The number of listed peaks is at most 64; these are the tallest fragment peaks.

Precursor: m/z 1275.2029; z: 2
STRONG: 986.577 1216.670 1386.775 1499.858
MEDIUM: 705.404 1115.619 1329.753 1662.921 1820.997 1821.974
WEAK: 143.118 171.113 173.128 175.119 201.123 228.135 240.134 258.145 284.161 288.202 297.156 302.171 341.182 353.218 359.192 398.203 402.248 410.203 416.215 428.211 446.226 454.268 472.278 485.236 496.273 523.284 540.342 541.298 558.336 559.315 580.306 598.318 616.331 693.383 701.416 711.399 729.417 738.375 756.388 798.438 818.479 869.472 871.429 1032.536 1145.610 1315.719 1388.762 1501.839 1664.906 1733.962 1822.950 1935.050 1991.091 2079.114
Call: GLSLTSGISAYLGITEPAIFGVNLR
Match probability: 99%
PTMs: none; Calculated monoisotopic mass: 2548.3901 Da; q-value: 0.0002; Measured neutral mass: 2548.391 Da; Order not shown by the fragments: G1-L2, L4-T5, P17-I19, G21-V22
Peak assignments: a2 (143.12), b2 (171.11), LS-CO internal (173.13), y1 (175.12), LS internal (201.12), NL internal (228.14), b3-H2O (240.13), b3 (258.15), SLT-H2O internal (284.16), y2 (288.20), SLT internal (302.17), b4-H2O (353.22), LTSG internal (359.19), y3 (402.25), b5-H2O (454.27), b5 (472.28), b6-H2O (541.30), y5 (558.34), b6 (559.32), b7-H2O (598.32), b7 (616.33), a8 (701.42), y6 (705.40), b8-H2O (711.40), b8 (729.42), b9-H2O (798.44), b10-H2O (869.47), y9 (986.58), b11-H2O (1032.54), y10 (1115.62), b12-H2O (1145.61), y11 (1216.67), b14-H2O (1315.72), y12 (1329.75), y13 (1386.78), y14 (1499.86), y15 (1662.92), y16 (1733.96), y17 (1821.00), y19 (1991.09)

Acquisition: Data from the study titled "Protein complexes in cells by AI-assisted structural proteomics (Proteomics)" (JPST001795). This one is from Bacillus subtilis subsp. subtilis str. 168. Cells lysed with lysozyme and sonication, proteins precipitated with chloroform/methanol, reduced, alkylated with acrylamide and digested with LysC/trypsin, then cleaned on C18 StageTips; 90 min reversed-phase nanoLC on a Q Exactive HF with HCD. Experimental condition: strain: 168. The digesting enzyme was trypsin.